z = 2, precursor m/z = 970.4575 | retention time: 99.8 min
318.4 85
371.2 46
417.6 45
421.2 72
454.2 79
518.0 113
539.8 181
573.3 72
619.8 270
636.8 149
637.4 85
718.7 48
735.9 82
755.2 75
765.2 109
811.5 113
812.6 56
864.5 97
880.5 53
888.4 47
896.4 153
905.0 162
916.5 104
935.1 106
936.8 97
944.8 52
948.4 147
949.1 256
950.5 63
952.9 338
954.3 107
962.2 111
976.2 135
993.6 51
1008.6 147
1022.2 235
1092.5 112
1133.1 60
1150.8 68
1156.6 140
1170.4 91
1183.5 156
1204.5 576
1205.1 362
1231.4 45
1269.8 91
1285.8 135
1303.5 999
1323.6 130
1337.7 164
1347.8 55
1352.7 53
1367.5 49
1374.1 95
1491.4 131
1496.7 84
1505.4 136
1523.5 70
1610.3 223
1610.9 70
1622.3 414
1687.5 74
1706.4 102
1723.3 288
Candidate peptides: {"SELSGNFEQVIVGMMTPT": "probable"}
Elemental formula: C83H134N20O29S2
Precursor error: -3.2 ppm
Share of listed intensity explained: 37%
Bond coverage: 8 of 17
Neutral mass: 1938.900 Da
Residues whose order the peaks leave open: S1-L3, G5-F7, E8-Q9, V10-I11, G13-M14, T16-T18
Peaks accounted for: 636.8 is y6, 735.9 is y7, 948.4 is y9, 1205.1 is y11, 1523.5 is y14, 1610.3 is y15, 1204.5 is b11, 1303.5 is b12, 1491.4 is b14, 1622.3 is b15, 1505.4 is y14-H2O, 1706.4 is b16-NH3 or y16-NH3

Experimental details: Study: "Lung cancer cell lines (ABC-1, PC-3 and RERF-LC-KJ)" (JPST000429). This one is from Homo sapiens. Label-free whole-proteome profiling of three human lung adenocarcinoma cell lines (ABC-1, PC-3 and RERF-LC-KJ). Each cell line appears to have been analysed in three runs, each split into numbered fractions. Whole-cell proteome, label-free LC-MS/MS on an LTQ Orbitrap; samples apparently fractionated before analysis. The sample: strain: ABC-1; material: cells; health: lung adenocarcinoma. The digestion used trypsin. The peptide ions were fragmented by CID; the mass spectrometer was LTQ Orbitrap. Low-resolution MS/MS; allow 0.5 m/z on fragment masses.